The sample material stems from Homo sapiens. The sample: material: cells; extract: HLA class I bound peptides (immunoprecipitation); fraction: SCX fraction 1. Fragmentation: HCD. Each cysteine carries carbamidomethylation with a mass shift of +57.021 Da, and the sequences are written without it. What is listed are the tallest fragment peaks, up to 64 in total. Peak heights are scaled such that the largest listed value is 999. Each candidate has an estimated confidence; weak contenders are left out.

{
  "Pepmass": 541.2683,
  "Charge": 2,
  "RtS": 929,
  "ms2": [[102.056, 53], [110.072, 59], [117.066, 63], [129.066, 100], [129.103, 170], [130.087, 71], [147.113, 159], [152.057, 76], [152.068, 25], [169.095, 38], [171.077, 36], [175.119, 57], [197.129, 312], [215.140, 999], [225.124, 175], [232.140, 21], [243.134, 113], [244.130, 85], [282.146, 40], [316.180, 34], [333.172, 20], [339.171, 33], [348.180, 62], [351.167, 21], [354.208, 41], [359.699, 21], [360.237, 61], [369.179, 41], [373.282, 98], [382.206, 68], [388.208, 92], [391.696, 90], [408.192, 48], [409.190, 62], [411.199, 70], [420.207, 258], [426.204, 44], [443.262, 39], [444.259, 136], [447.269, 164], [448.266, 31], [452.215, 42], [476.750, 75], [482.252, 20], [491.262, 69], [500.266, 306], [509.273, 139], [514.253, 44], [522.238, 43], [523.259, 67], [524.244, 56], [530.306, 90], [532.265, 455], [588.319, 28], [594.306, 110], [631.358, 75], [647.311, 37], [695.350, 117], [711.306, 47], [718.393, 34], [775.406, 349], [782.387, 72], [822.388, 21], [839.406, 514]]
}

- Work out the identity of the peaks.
  147.113 (y_1), 360.237 (y_3), 447.269 (y_4), 594.306 (y_5), 695.350 (y_6), 348.180 (y_6++), 782.387 (y_7), 391.696 (y_7++), 839.406 (y_8), 420.207 (y_8++), 476.750 (y_9++), 243.134 (b_2), 129.103 (y_1-H2O), 130.087 (y_1-NH3), 530.306 (y_5-CH4SO), 631.358 (y_6-CH4SO), 316.180 (y_6-CH4SO++), 339.171 (y_6-H2O++), 359.699 (y_7-CH4SO++), 775.406 (y_8-CH4SO), 822.388 (y_8-NH3), 388.208 (y_8-CH4SO++), 411.199 (y_8-H2O++), 225.124 (b_2-H2O), 282.146 (b_3-H2O), 369.179 (b_4-H2O), 102.056 (a_1), 215.140 (a_2), 509.273 (prec-CH4SO++), 532.265 (prec-H2O++)

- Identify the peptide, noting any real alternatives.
  EIGSTM[Oxidation]SGRK
P(correct): 0.99
Alternatives: -

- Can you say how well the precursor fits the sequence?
  The expected m/z is 541.2690, making the error -1.2 ppm.